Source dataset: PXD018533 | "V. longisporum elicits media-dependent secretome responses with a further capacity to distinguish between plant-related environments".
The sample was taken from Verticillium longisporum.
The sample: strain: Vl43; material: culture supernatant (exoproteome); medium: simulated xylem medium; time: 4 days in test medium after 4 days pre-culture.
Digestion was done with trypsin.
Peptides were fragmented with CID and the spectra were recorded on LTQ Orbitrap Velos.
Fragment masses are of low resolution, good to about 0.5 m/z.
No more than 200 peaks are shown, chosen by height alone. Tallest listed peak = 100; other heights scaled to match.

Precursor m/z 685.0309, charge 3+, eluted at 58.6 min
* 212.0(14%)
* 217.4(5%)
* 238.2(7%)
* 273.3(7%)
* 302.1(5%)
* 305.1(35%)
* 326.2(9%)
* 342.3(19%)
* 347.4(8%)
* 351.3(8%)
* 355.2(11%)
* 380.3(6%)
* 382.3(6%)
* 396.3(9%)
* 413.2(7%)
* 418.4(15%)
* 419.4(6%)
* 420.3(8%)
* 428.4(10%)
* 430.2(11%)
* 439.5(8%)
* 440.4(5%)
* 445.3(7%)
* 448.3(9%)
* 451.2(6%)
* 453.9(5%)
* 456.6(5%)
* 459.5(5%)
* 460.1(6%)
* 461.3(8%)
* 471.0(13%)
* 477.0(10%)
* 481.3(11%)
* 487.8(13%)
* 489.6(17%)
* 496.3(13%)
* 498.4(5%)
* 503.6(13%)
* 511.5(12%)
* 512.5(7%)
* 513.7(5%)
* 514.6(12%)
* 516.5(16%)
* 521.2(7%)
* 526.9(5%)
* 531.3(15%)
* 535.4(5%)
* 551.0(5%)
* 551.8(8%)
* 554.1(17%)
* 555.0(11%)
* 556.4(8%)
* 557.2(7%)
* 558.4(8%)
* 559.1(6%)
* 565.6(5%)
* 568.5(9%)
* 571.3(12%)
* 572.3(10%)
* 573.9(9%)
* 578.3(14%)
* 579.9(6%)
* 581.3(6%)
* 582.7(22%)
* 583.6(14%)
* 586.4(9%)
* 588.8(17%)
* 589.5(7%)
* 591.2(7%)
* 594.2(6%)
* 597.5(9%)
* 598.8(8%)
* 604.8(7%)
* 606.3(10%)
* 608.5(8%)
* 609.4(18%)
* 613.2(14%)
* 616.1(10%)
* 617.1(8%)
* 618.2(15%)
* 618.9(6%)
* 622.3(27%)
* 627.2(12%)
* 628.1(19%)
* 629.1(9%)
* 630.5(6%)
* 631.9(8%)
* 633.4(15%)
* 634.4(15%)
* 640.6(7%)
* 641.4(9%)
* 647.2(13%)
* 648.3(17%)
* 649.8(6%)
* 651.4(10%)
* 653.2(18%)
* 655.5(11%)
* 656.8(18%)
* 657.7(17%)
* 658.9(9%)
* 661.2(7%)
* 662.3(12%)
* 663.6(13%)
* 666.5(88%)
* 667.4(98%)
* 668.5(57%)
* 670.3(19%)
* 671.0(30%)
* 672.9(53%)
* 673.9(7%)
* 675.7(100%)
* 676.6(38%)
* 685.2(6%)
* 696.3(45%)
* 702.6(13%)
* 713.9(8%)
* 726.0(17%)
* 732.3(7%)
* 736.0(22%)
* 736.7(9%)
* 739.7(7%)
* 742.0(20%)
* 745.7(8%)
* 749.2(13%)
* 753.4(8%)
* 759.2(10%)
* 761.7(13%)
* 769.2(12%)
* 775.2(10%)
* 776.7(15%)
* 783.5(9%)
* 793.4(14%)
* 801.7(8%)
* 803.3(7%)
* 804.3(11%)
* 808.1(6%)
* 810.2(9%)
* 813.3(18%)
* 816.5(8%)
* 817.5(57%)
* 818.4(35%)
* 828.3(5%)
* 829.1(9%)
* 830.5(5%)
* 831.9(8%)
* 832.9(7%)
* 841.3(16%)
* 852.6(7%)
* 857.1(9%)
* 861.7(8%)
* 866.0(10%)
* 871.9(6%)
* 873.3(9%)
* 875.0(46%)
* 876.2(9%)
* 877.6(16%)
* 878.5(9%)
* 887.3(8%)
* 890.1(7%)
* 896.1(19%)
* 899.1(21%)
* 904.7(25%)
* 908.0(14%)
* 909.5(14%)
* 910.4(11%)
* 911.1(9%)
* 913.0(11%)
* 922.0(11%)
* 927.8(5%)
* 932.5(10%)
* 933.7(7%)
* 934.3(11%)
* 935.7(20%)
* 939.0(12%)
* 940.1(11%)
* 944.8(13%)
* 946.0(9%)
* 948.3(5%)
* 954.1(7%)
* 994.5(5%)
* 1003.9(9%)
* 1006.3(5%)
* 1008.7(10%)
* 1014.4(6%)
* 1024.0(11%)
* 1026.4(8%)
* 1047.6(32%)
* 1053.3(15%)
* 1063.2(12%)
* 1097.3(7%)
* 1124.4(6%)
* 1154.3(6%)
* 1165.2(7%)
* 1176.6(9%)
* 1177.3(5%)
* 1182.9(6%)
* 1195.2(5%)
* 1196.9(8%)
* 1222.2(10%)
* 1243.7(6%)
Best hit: ANAYYINPVGIQSMILSAK, 99%
Formula: C93H149N23O27S | Theoretical neutral mass: 2052.0714 Da | Precursor error: -0.3 ppm | Explained intensity: 16% | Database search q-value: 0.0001
Fragment matches: y3 at 305.1, y4 at 418.4, y4 iso1 at 419.4, b4 at 420.3, y5 at 531.3, y11++ at 573.9, b11++ at 588.8, y12++ at 622.3, y6 at 662.3, b6 or b13++ at 696.3, y14++ at 736.0, y15++ at 817.5, b16++ at 875.0, y8 at 877.6, y8 iso1 at 878.5, y16++ at 899.1, b9 at 1006.3, y10 at 1047.6, b11 at 1176.6, y12 at 1243.7